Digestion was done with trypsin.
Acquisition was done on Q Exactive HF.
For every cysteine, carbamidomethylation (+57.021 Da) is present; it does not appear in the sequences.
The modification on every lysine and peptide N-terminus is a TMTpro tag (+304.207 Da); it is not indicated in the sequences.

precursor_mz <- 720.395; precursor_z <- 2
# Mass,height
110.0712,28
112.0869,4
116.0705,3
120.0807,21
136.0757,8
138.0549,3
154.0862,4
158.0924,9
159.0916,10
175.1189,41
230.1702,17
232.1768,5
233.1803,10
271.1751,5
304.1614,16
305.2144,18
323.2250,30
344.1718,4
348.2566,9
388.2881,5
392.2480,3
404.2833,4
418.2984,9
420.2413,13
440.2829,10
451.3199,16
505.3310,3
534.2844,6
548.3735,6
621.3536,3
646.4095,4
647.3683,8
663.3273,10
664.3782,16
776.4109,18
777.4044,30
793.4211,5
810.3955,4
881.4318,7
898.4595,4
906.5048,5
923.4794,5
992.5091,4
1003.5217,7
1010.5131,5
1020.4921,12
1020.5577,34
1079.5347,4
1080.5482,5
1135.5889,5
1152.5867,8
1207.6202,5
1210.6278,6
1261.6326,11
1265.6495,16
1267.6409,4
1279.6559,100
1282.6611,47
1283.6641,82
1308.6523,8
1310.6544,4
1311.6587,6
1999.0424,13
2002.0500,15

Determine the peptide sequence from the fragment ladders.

The neutral mass of the precursor (m/z 720.395, 2+) is 1438.775 Da.

From the C-terminus, the y series, with water plus one proton (19.018) as its origin:
y1 175.1189: +156.1011 = R
y? 664.3782: +489.2593 = an unresolved gap
y? 793.4211: +129.0429 = E
y? 906.5048: +113.0837 = L/I
From the final y ion to the full peptide (MH+): 533.28 = possibly D + N, after taking off the terminal +304.21 (order not shown)

b-ion ladder, read starting at the N-terminus, from a single proton (1.007):
b1 420.2413: +419.2340 = D with the terminal +304.21
b2 534.2844: +114.0431 = N
b3 647.3683: +113.0839 = L/I
b4 776.4109: +129.0426 = E
b5 923.4794: +147.0685 = F
b6 1010.5131: +87.0337 = S
b8 1152.5867: +142.0736 = tentatively A + A
Taking water and the last b ion from MH+ leaves 269.19 = possibly L/I + R (order not shown)

Joining the ladders at b 1152.5867 and y 175.1189: 113.08 = L/I

Combined: DNLEFS(142.0736 Da)LR. These steps give only the mass of each gap. L is written for L/I.

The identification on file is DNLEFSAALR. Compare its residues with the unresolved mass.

142.0736 = AA (calculated 142.074)
Peptide mass: 1438.774 Da (calculated).

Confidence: near certain
Peak labels: 112.0869 -> immonium R-NH3, 120.0807 -> immonium F, 158.0924 -> y1-NH3, 175.1189 -> y1, 271.1751 -> y2-NH3, 305.2144 -> tag ion, 392.2480 -> a1, 420.2413 -> b1, 534.2844 -> b2, 647.3683 -> b3, 664.3782 -> y6, 776.4109 -> b4, 793.4211 -> y7, 906.5048 -> y8, 923.4794 -> b5, 992.5091 -> b6-H2O, 1003.5217 -> y9-NH3, 1010.5131 -> b6, 1152.5867 -> b8